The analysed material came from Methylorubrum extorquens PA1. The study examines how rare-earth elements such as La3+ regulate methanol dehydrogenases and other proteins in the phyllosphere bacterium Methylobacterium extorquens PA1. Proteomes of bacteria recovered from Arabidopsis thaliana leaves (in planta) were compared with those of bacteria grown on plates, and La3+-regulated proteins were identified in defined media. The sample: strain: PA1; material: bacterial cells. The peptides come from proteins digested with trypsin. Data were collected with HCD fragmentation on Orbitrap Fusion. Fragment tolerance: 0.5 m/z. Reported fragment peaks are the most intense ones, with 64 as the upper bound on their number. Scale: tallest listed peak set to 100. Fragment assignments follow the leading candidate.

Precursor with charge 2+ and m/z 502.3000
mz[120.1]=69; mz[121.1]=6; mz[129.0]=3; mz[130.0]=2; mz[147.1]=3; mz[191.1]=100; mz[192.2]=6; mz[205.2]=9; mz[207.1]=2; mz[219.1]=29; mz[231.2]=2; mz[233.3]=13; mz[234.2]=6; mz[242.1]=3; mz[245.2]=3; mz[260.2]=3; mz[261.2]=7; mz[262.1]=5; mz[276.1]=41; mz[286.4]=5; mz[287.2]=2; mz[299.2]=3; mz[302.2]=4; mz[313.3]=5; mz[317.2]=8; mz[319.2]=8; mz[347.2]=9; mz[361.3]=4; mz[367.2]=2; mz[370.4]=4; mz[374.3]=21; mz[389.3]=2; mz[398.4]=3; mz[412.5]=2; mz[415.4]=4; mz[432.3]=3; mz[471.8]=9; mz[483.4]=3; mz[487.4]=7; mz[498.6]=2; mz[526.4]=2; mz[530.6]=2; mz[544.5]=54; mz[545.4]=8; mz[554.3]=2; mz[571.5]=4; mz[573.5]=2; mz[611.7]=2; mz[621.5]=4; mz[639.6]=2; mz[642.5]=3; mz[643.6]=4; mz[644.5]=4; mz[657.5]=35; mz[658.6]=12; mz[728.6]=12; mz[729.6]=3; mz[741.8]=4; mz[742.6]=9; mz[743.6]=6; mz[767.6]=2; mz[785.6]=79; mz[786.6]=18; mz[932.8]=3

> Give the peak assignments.
191.1: a2+
785.6: y9+
120.1: imm(F)
544.5: y6+
276.1: b3+
657.5: y7+
219.1: b2+
374.3: y4+
786.6: y9+ 13C
728.6: y8+
658.6: y7+ 13C
347.2: b4+
319.2: a4+
317.2: y3+
545.4: y6+ 13C
487.4: y5+
432.3: a5+
147.1: y1+
729.6: y8+ 13C
932.8: y10+
260.2: y2+
767.6: y9-H2O+
526.4: y6-H2O+

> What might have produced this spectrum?
AFGALGIGGLK
Assignment confidence: near certain
Not ruled out: nothing close

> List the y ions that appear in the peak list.
y1, y2, y3, y4, y5, y6, y7, y8, y9 and y10.

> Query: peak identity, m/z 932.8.
The m/z 932.8 peak is y10+, meaning the last 10 residues (FGALGIGGLK), charge 1+.